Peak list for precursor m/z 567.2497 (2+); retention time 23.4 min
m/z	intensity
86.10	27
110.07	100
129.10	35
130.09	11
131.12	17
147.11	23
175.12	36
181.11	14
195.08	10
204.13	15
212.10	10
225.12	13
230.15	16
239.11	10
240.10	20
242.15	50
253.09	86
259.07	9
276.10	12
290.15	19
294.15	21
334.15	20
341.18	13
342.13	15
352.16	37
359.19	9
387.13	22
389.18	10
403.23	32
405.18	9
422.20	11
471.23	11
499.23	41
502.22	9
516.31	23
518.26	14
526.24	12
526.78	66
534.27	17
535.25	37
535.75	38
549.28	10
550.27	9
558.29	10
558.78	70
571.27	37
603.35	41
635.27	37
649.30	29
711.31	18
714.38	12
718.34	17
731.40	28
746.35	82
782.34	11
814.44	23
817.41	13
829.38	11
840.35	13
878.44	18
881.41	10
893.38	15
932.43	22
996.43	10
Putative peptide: HDVFPDEM(+15.99)K (confidence 99%)
Calculated mass: 1132.4859 Da
Precursor mass error: -0.9 ppm
Residues whose order the peaks leave open: P5-D6
Labelled peaks:
86.10	27	?
110.07	100	immonium H
129.10	35	y1-H2O
130.09	11	y1-NH3
131.12	17	?
147.11	23	y1
175.12	36	?
181.11	14	?
195.08	10	?
204.13	15	?
212.10	10	?
225.12	13	?
230.15	16	y2-CH4SO
239.11	10	?
240.10	20	?
242.15	50	?
253.09	86	b2
259.07	9	?
276.10	12	?
290.15	19	?
294.15	21	y2
334.15	20	b3-H2O
341.18	13	?
342.13	15	int. PDE
352.16	37	b3
359.19	9	y3-CH4SO
387.13	22	?
389.18	10	?
403.23	32	?
405.18	9	y3-H2O
422.20	11	?
471.23	11	a4
499.23	41	b4
502.22	9	?
516.31	23	?
518.26	14	?
526.24	12	?
526.78	66	?
534.27	17	?
535.25	37	precursor-CH4SO 2+
535.75	38	precursor-CH4SO 2+ iso1
549.28	10	?
550.27	9	?
558.29	10	?
558.78	70	?
571.27	37	y5-CH4SO
603.35	41	?
635.27	37	y5
649.30	29	?
711.31	18	b6
714.38	12	?
718.34	17	y6-CH4SO
731.40	28	?
746.35	82	?
782.34	11	y6
814.44	23	?
817.41	13	y7-CH4SO
829.38	11	?
840.35	13	b7
878.44	18	?
881.41	10	y7
893.38	15	?
932.43	22	y8-CH4SO
996.43	10	y8

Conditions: Derived from Prevotella intermedia ATCC 25611 = DSM 20706. Recorded for this sample: strain: ATCC 25611; medium: brain-heart infusion and tryptic soy broth with hemin, vitamin K and cysteine; time: 24 h growth. Digestion protease: trypsin. Note that the instrument was Orbitrap Fusion Lumos.